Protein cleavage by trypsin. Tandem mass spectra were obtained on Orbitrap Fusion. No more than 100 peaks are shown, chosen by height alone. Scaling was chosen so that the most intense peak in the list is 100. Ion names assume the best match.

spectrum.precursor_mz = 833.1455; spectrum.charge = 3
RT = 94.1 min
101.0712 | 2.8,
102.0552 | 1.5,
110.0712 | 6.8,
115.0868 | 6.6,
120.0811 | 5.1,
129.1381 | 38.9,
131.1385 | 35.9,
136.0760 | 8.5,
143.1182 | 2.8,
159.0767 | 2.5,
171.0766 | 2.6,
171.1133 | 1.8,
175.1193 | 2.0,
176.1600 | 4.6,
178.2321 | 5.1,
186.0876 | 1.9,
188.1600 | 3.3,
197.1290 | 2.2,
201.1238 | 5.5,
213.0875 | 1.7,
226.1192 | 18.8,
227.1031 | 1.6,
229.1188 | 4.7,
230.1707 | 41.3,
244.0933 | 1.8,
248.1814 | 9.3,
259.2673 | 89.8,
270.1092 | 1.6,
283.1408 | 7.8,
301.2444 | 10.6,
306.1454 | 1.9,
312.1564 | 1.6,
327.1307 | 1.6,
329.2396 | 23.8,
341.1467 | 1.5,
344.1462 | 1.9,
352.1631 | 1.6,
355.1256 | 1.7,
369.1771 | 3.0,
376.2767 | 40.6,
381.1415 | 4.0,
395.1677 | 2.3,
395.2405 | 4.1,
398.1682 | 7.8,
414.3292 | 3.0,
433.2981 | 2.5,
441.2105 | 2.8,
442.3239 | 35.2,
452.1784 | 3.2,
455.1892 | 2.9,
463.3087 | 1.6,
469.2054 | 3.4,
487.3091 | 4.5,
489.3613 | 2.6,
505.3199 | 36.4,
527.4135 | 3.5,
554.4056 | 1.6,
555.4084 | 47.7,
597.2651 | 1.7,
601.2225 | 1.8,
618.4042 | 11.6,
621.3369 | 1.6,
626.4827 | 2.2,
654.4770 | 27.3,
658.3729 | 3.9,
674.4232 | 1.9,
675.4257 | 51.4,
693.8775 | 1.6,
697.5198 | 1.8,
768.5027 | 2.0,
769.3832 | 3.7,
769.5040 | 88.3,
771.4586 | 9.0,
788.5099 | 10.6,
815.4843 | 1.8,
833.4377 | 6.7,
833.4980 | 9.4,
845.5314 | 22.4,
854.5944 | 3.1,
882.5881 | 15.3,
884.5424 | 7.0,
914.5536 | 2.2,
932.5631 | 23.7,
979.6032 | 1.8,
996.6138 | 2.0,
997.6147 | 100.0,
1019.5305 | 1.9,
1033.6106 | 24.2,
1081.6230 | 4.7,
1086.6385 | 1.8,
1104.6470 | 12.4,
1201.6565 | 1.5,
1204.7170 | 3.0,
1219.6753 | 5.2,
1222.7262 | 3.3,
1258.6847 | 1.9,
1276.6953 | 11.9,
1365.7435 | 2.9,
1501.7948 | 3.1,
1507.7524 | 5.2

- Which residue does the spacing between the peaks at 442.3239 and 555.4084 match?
  The residue mass of leucine or isoleucine (L/I) is 113.0841, which matches the gap of 113.0845.

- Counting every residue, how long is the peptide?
  20 residues.

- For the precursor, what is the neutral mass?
  By the relation M = (m/z − 1.00728) × 3, M is 2496.415 Da.

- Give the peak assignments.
  101.0712 -> imm(Q), 102.0552 -> imm(E), 129.1381 -> reporter ion, 131.1385 -> reporter ion, 143.1182 -> int(GL-CO), 171.1133 -> int(GL), 186.0876 -> int(QG), 201.1238 -> int(DI-CO), 213.0875 -> int(DP), 226.1192 -> int(PQ), 229.1188 -> int(DI), 230.1707 -> intact tag, 283.1408 -> int(PQG), 301.2444 -> a1, 329.2396 -> b1, 341.1467 -> int(DPQ), 344.1462 -> int(DID), 376.2767 -> y1, 398.1682 -> int(DPQG), 414.3292 -> a2, 442.3239 -> b2, 487.3091 -> y2-H2O, 505.3199 -> y2, 527.4135 -> a3, 555.4084 -> b3, 618.4042 -> y3, 626.4827 -> a4, 654.4770 -> b4, 675.4257 -> y4, 693.8775 -> y12-NH3^2+, 769.5040 -> b5, 788.5099 -> y5, 845.5314 -> y6, 854.5944 -> a6, 882.5881 -> b6, 914.5536 -> y7-H2O, 932.5631 -> y7, 979.6032 -> b7-H2O, 997.6147 -> b7, 1033.6106 -> y8, 1086.6385 -> y9-H2O, 1104.6470 -> y9, 1201.6565 -> y10-NH3, 1204.7170 -> b9-H2O, 1222.7262 -> b9, 1258.6847 -> y11-NH3

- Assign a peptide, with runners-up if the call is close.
  [+229.1629]-VLLVDIDPQGNATSGLGIEK[+229.1629]
ID confidence: 99%
Runners-up: -

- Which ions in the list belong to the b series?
  b1, b2, b3, b4, b5, b6, b7 and b9.

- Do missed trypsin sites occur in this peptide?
  None were missed.

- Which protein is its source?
  Sporulation initiation inhibitor protein Soj (soj, P37522), residues 34 to 53.